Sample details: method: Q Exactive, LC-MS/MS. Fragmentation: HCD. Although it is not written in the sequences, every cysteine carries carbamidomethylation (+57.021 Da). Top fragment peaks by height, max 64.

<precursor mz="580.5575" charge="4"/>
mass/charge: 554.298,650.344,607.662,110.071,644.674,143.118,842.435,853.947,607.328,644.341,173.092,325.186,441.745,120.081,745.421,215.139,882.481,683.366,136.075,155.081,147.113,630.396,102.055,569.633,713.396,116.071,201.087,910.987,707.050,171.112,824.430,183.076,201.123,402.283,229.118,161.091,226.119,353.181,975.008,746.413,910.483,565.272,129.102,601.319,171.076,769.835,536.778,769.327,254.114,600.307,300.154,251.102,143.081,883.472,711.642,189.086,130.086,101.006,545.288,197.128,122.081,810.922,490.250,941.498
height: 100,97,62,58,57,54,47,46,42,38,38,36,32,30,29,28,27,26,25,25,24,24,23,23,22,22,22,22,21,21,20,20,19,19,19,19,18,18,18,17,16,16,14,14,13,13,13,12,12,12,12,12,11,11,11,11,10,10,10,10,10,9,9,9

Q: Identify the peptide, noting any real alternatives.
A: EAAVELSQLRDPQHDLDRVK
Estimated probability: 0.99

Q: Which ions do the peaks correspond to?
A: a1 = 102.055 | H immonium = 110.071 | y1-H2O = 129.102 | y1-NH3 = 130.086 | internal AA = 143.081 | internal AV-CO = 143.118 | y1 = 147.113 | internal AV = 171.112 | a2 = 173.092 | b2-H2O = 183.076 | b2 = 201.087 | internal LS = 201.123 | internal PQ = 226.119 | internal VE = 229.118 | b3-H2O = 254.114 | internal AVE = 300.154 | b4-H2O = 353.181 | y3 = 402.283 | y7^2+ = 441.745 | y9-H2O^2+ = 545.288 | y9^2+ = 554.298 | y14^3+ = 569.633 | y15^3+ = 607.328 | y15^3+ isotope = 607.662 | y5 = 630.396 | y16^3+ = 650.344 | y17^3+ = 683.366 | y18^3+ = 707.050 | y6 = 745.421 | y12^2+ = 746.413 | y14^2+ = 853.947 | y7 = 882.481 | y15^2+ = 910.483 | y15^2+ isotope = 910.987 | b9 = 941.498 | y16^2+ = 975.008

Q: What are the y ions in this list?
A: y1, y3, y5, y6, y7, y9, y12, y14, y15, y16, y17 and y18.

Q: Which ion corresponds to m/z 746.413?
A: Ion y12^2+ is the peak at m/z 746.413: the last 12 residues (LRDPQHDLDRVK), charge 2+.